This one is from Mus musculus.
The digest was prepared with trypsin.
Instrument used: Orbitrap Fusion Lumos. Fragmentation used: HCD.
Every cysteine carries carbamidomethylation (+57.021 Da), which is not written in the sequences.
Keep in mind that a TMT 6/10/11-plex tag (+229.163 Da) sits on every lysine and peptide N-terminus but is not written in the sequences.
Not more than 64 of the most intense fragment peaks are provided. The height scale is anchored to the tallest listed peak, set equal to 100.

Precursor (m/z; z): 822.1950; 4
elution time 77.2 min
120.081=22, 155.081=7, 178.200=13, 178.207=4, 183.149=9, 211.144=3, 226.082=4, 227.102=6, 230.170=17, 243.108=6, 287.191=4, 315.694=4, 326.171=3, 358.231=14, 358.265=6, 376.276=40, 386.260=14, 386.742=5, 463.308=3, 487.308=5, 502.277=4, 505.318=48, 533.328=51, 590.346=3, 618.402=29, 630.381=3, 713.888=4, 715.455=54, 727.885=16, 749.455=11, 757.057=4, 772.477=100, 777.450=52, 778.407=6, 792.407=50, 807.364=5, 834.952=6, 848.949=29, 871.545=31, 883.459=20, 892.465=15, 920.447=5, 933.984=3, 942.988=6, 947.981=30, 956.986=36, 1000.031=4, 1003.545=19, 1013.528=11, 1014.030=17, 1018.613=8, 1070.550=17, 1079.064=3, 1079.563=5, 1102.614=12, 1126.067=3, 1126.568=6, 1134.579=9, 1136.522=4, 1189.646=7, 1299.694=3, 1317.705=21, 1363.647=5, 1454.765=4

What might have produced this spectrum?
- GVFPFPEVSQHELSEINQFVGPLEK (prob. 99%)

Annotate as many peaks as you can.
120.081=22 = Imm-F, 155.081=7 = int(GP), 178.200=13 = none, 178.207=4 = none, 183.149=9 = int(PL-CO), 211.144=3 = int(PL), 226.082=4 = none, 227.102=6 = int(PE), 230.170=17 = whole tag, 243.108=6 = int(NQ), 287.191=4 = b1, 315.694=4 = none, 326.171=3 = int(PEV), 358.231=14 = y4²⁺, 358.265=6 = a2, 376.276=40 = y1, 386.260=14 = b2, 386.742=5 = y5²⁺, 463.308=3 = none, 487.308=5 = y2-H2O, 502.277=4 = none, 505.318=48 = y2, 533.328=51 = b3, 590.346=3 = none, 618.402=29 = y3, 630.381=3 = b4, 713.888=4 = none, 715.455=54 = y4, 727.885=16 = b11²⁺, 749.455=11 = a5, 757.057=4 = none, 772.477=100 = y5, 777.450=52 = b5, 778.407=6 = none, 792.407=50 = b12²⁺, 807.364=5 = none, 834.952=6 = none, 848.949=29 = b13²⁺, 871.545=31 = y6, 883.459=20 = b14-H2O²⁺, 892.465=15 = b14²⁺, 920.447=5 = none, 933.984=3 = none, 942.988=6 = none, 947.981=30 = b15-H2O²⁺, 956.986=36 = b15²⁺, 1000.031=4 = none, 1003.545=19 = b7, 1013.528=11 = b16²⁺, 1014.030=17 = b16²⁺ 13C, 1018.613=8 = y7, 1070.550=17 = b17²⁺, 1079.064=3 = none, 1079.563=5 = none, 1102.614=12 = b8, 1126.067=3 = b18-NH3²⁺, 1126.568=6 = b18-NH3²⁺ 13C, 1134.579=9 = b18²⁺, 1136.522=4 = none, 1189.646=7 = b9, 1299.694=3 = b10-H2O, 1317.705=21 = b10, 1363.647=5 = none, 1454.765=4 = b11

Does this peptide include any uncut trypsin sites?
Missed cleavages: none.

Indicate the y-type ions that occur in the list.
y1, y2, y3, y4, y5, y6 and y7.

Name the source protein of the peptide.
Complex I assembly factor ACAD9, mitochondrial (Acad9, Q8JZN5), residues 56 to 80.